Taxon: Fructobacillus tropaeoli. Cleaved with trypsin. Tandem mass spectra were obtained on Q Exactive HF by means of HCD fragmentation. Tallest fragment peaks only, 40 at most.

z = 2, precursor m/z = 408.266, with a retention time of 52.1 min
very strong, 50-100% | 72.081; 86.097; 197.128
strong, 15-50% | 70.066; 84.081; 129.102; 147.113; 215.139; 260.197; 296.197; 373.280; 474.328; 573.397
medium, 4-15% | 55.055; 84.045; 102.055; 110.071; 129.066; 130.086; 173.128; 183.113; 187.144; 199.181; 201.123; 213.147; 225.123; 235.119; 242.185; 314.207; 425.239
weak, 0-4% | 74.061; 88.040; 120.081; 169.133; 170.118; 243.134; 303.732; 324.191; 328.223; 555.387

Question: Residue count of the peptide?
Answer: It has 7 residues.

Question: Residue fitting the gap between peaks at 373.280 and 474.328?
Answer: The spacing comes out at 101.048. That corresponds to threonine (T), residue mass 101.048.

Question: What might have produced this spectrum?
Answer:
#1 EIVTILK (98%)

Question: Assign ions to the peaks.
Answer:
imm(V)	72.081
imm(T)	74.061
imm(E-H2O)	84.045
imm(K-NH3)	84.081
imm(L/I)	86.097
a1	102.055
y1-H2O	129.102
y1-NH3	130.086
y1	147.113
internal VT-CO	173.128
internal VT-H2O	183.113
internal VT	201.123
a2	215.139
b2-H2O	225.123
y2-H2O	242.185
b2	243.134
y2	260.197
a3	314.207
b3-H2O	324.191
internal TIL	328.223
y3	373.280
b4-H2O	425.239
y4	474.328
y5-H2O	555.387
y5	573.397

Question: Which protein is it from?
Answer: Phosphate-specific transport system accessory protein PhoU (FTRO_0013590, A0A3F3H1B1), residues 79 to 85.

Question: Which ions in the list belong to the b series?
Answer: b2.